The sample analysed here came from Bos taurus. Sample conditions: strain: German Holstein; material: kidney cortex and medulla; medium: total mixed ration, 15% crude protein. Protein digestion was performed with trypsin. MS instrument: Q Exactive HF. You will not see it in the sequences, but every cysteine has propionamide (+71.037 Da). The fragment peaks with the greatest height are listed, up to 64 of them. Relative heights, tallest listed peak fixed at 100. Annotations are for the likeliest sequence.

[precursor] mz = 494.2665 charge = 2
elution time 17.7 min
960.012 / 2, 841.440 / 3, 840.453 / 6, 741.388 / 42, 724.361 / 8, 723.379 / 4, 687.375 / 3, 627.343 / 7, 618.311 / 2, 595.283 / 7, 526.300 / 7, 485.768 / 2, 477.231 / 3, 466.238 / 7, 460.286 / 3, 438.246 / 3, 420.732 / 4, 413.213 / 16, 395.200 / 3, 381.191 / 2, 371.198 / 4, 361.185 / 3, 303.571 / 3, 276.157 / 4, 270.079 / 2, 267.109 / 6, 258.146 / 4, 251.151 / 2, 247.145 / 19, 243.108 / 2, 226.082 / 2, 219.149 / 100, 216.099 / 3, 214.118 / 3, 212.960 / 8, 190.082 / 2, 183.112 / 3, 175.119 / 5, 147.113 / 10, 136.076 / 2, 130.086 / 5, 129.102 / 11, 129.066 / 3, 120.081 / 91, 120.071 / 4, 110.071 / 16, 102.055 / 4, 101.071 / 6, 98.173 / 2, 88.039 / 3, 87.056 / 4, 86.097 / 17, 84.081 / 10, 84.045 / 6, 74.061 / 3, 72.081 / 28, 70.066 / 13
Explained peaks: [(147.113, "y1"), (276.157, "y2"), (413.213, "y3"), (526.300, "y4"), (627.343, "y5"), (741.388, "y6"), (371.198, "y6++"), (840.453, "y7"), (420.732, "y7++"), (247.145, "b2"), (361.185, "b3"), (129.102, "y1-H2O"), (130.086, "y1-NH3"), (258.146, "y2-H2O"), (395.200, "y3-H2O"), (723.379, "y6-H2O"), (724.361, "y6-NH3"), (219.149, "a2"), (214.118, "internal VN"), (216.099, "internal NT"), (251.151, "internal LH"), (267.109, "internal HE"), (466.238, "internal NTLH"), (72.081, "immonium V"), (74.061, "immonium T"), (84.045, "immonium E-H2O"), (84.081, "immonium K-NH3"), (86.097, "immonium L/I"), (87.056, "immonium N"), (102.055, "immonium E"), (110.071, "immonium H"), (120.081, "immonium F")]
Putative peptide: FVNTLHEK (very high)
Modifications: none; Elemental formula: C45H70N12O13; Calculated monoisotopic mass: 986.5185 Da; Explained intensity: 84%; Bond coverage: 7 of 7; Source protein: Solute carrier family 15 member 2 (SLC15A2, A0AAA9RUG7); Location: 519-526; Organism: Bos taurus; Observed mass: 986.518 Da; Order not shown by the fragments: none